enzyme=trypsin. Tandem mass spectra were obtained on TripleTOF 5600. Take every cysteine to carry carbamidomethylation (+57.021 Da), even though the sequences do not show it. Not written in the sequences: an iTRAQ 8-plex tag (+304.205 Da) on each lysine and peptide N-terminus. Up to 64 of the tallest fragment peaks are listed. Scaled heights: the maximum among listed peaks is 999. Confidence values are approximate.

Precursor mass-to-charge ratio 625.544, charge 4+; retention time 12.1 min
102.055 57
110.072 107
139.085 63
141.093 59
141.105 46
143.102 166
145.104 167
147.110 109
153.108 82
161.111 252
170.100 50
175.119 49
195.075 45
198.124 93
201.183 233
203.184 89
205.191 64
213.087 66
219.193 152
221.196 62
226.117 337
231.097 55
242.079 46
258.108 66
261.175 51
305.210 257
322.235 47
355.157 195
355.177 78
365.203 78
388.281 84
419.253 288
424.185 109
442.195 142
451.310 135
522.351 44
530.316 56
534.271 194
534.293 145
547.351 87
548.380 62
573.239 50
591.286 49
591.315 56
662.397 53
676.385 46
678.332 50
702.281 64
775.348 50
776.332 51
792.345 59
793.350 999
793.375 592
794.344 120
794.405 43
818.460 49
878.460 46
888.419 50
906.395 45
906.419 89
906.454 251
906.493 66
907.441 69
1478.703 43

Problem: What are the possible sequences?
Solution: NDGSDIPQESMETENKP
Est. probability: 0.99

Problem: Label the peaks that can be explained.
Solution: 793.38 [b5], 419.25 [b1], 906.45 [b6], 534.29 [b2], 442.20 [int(PQES)], 702.28 [int(PQESME)], 548.38 [y2], 102.06 [immonium E], 591.32 [b3], 776.33 [b5-NH3], 573.24 [int(PQESM)], 678.33 [b4], 775.35 [b5-H2O], 878.46 [a6], 1478.70 [b11]

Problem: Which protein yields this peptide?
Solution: Heat shock 70 kDa protein (Ahy_B09g094800, A0A444XCH2), residues 827 to 843.

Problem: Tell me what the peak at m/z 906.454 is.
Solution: m/z 906.454 is labelled b6, which refers to the first 6 residues (NDGSDI), charge 1+.

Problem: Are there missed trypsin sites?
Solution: Zero.

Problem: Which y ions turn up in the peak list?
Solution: y2.